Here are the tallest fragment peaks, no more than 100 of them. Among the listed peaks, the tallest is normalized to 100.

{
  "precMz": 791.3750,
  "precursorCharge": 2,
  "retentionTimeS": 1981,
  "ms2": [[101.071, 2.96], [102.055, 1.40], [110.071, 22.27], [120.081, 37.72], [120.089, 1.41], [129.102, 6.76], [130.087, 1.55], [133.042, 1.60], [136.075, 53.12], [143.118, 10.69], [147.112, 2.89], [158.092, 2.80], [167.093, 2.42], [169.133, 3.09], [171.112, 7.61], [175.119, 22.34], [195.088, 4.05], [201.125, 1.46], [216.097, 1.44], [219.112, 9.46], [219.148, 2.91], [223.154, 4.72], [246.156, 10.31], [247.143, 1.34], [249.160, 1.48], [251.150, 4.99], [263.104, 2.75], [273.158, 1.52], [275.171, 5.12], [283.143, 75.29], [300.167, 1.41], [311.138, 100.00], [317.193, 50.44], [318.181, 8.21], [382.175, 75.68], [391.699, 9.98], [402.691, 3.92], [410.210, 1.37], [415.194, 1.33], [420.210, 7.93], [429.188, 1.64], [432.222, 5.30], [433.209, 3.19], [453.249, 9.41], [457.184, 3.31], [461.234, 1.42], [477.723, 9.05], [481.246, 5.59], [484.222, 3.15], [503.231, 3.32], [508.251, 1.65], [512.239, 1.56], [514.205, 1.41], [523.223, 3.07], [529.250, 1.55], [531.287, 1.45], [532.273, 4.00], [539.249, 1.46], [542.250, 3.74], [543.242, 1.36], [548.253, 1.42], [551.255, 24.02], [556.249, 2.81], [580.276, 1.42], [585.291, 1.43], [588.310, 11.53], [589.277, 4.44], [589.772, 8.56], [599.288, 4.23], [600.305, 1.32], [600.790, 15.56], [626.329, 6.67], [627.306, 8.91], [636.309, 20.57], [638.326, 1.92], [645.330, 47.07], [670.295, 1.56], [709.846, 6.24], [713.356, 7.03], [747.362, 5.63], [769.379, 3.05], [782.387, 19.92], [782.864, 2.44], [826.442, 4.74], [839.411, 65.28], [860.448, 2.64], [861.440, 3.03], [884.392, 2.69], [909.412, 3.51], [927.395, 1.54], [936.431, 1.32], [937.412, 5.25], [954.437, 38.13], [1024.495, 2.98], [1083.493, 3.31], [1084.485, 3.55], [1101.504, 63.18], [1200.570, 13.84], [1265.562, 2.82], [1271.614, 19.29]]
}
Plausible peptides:
- YFAVFDGHGGVDAAR - confident
Modifications: none
Theoretical neutral mass: 1580.7372 Da
Source protein: Protein phosphatase 1F (PPM1F, P49593)
Residues: 193-207
Taxon: Homo sapiens
Annotated peaks: b2 = 311.14, b3 = 382.18, a2 = 283.14, y9 = 839.41, y11 = 1101.50, imm(Y) = 136.08, y3 = 317.19, y7 = 645.33, y10 = 954.44, imm(F) = 120.08, y11++ = 551.26, y1 = 175.12, imm(H) = 110.07, y13++ = 636.31, y8 = 782.39, y13 = 1271.61, y12++ = 600.79, y12 = 1200.57, y6 = 588.31, internal AV-CO = 143.12, y2 = 246.16, y8++ = 391.70, internal FA = 219.11, a4 = 453.25, y10++ = 477.72, y13-H2O++ = 627.31, internal FAV = 318.18, y9++ = 420.21, internal AV = 171.11, y14++ = 709.85, b4 = 481.25, y4 = 432.22, b8 = 937.41, internal GH = 195.09, y11-H2O++ = 542.25, y11-NH3 = 1084.49, internal FDGH = 457.18, y11-H2O = 1083.49, internal AVFD = 433.21, internal VF-CO = 219.15, b12 = 1265.56, y1-NH3 = 158.09, internal FD = 263.10, p-NH3++ = 782.86, internal GH-CO = 167.09, y5 = 531.29, y3-NH3 = 300.17, internal VF = 247.14, y4-NH3 = 415.19, y10-H2O = 936.43

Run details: Species of origin: Homo sapiens. Chromosome-centric human proteome profiling (chromosomes 1, 8 and 20) of two hepatocellular carcinoma cell lines, MHCC97H and HCCLM3. Each cell line lysate was digested, fractionated into 24 reversed-phase fractions and analysed in two technical replicates. Sample conditions: run type: fraction series; strain: MHCC97H; material: cells; health: hepatocellular carcinoma; method: Q Exactive, data-dependent LC-MS/MS. Fragmented by HCD.